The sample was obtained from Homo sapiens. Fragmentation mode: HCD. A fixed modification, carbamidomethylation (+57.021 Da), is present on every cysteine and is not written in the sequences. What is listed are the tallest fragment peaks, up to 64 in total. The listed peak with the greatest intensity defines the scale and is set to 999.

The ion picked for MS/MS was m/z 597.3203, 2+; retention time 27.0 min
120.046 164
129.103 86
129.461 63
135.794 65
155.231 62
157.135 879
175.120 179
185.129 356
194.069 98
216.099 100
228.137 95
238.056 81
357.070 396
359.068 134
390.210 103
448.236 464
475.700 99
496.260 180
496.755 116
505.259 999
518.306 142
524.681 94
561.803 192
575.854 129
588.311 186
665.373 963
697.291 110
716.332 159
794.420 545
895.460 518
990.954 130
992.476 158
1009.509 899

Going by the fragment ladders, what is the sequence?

With m/z 597.3203 and charge 2+, the precursor has a neutral mass of 1192.626 Da.

y ladder, starting at 19.018 for water plus a proton, read from the C-terminus:
y1 175.120: +156.102 = R
y3 390.210: +215.090 = a gap that may be N + T, or Q + S (this step gives no order)
y4 518.306: +128.096 = K
y5 665.373: +147.067 = F
y6 794.420: +129.047 = E
y7 895.460: +101.040 = T
y8 1009.509: +114.049 = N
MH+ - last y ion: 184.12 = a gap that may be A + L/I (this step gives no order)

The steps fix {184.12}NTEFK{215.090}R, where a mass stands for residues that they leave open.

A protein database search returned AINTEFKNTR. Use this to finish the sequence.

184.12 = AI (calculated 184.121)
215.090 = NT (calculated 215.091)
Peptide mass: 1192.620 Da (calculated).

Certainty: 99%
Explained peaks:
  157.135 a2
  175.120 y1
  185.129 b2
  216.099 int NT
  228.137 int IN
  390.210 y3
  448.236 y7++
  496.260 y8-H2O++
  505.259 y8++
  518.306 y4
  561.803 y9++
  588.311 p-H2O++
  665.373 y5
  794.420 y6
  895.460 y7
  992.476 y8-NH3
  1009.509 y8